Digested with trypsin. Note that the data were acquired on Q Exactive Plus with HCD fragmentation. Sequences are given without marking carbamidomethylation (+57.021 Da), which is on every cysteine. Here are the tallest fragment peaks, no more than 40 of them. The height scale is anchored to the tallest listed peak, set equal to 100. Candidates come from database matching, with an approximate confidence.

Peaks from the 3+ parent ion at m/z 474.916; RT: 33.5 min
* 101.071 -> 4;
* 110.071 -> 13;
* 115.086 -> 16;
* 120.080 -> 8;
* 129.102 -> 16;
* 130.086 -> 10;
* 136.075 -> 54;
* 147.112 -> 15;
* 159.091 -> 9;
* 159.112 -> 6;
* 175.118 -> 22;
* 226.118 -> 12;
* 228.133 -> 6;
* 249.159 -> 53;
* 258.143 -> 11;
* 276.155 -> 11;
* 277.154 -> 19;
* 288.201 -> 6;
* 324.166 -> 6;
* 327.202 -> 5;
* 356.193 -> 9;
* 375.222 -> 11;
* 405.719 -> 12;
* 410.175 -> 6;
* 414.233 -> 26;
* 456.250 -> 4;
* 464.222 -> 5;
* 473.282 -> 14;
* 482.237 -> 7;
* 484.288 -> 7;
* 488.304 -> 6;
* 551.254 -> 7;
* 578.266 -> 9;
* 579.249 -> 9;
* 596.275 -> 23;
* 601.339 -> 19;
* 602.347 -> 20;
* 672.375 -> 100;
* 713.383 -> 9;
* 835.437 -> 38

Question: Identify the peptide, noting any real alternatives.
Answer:
1. SVHGTNPQNLVEK, probability 99%

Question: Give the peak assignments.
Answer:
mz,ion
101.071,immonium Q
110.071,immonium H
129.102,y1-H2O
130.086,y1-NH3
147.112,y1
159.112,a2
258.143,y2-H2O
276.155,y2
324.166,b3
327.202,internal NLV
356.193,internal QNL
375.222,y3
405.719,y7-NH3²⁺
410.175,internal HGTN
414.233,y7²⁺
464.222,b5-H2O
482.237,b5
488.304,y4
578.266,b6-H2O
579.249,b6-NH3
596.275,b6
602.347,y5
713.383,y6-NH3
Likely also present: IYAQNAIR, charge 2, m/z 474.77; its peaks: y1 175.118, b2 277.154, y2 288.201, y4 473.282, y5 601.339, y6 672.375, y7 835.437